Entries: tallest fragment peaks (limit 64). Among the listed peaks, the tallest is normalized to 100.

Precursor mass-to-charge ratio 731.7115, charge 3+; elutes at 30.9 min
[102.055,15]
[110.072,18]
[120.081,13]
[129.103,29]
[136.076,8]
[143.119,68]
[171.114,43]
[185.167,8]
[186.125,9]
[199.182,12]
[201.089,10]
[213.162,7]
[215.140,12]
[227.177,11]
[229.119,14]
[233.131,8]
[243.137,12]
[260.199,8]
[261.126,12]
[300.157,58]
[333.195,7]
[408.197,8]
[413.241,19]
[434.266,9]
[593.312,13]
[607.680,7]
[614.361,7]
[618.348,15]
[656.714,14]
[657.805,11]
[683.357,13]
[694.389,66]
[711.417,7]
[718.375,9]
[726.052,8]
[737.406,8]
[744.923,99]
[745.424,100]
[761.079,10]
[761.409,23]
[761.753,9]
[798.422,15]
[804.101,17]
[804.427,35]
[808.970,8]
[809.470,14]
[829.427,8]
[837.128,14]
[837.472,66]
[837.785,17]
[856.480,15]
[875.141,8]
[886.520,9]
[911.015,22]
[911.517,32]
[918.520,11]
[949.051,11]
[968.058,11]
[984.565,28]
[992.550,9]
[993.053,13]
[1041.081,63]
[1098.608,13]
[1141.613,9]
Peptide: LAEVGRLFPDHEALVFHDQ, 0.40
Observed mass: 2192.113 Da
Ion assignments: E immonium at 102.055 | H immonium at 110.072 | F immonium at 120.081 | b4 at 413.241 | b13++ at 718.375 | y7 at 829.427 | b8 at 886.520 | b10 at 1098.608

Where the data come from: The sample analysed here came from Desulfofundulus sp. TPOSR. Sample conditions: strain: TPOSR (DSM 110707); genome: GCF_011393055.1; material: cells; time: mid-exponential phase. The proteins were cleaved with trypsin. Mass spectrometer: Orbitrap Exploris 480. Fragmentation method: HCD.